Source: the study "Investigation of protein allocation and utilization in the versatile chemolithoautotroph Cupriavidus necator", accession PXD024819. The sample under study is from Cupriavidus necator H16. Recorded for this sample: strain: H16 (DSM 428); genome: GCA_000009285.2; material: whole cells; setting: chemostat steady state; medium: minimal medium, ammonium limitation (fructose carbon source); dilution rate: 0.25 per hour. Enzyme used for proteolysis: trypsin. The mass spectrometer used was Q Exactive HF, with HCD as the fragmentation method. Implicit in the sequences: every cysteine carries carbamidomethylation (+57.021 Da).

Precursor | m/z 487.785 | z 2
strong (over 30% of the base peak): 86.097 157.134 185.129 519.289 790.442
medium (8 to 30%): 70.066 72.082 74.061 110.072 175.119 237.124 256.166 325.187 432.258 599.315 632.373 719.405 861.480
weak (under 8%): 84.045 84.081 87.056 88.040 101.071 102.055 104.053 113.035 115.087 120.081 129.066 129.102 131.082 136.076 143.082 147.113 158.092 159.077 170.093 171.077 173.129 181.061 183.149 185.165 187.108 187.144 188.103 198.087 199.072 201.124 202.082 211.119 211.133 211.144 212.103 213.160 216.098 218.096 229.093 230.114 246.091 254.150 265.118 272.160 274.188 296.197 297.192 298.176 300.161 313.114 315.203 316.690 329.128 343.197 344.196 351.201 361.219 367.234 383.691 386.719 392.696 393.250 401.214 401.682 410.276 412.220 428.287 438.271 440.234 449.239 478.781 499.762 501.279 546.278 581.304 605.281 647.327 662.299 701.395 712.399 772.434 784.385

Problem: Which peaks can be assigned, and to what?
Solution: y1 175.119; y2 274.188; y3 361.219; y4 432.258; y5 519.289; y6 632.373; y6(2+) 316.690; y7 719.405; y8 790.442; y9 861.480; b2 185.129; b3 256.166; b4 343.197; y1-NH3 158.092; y3-NH3 344.196; y5-H2O 501.279; y7-H2O(2+) 351.201; y8-H2O 772.434; y8-H2O(2+) 386.719; b4-H2O 325.187; b5-H2O 438.271; a2 157.134; a4 315.203; prec-H2O(2+) 478.781; int AA-CO 115.087; int AS-CO 131.082; int AA 143.082; int AS 159.077; int SI-CO 173.129; int SV 187.108; int SI 201.124; int AAS-H2O 212.103; int AAS 230.114; int ASI-H2O 254.150; int ASI 272.160; Imm-V 72.082; Imm-L/I 86.097

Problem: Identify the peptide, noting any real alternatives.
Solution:
* LAASISASVR, probability 99%

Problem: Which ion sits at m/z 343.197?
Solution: m/z 343.197 = b4; the first 4 residues (LAAS), charge 1+.

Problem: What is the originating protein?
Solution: Aspartate/glutamate racemase family protein (H16_A3561, Q0K5V1), residues 125 to 134.

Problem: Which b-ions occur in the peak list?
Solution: b2, b3 and b4.

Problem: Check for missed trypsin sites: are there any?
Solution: None.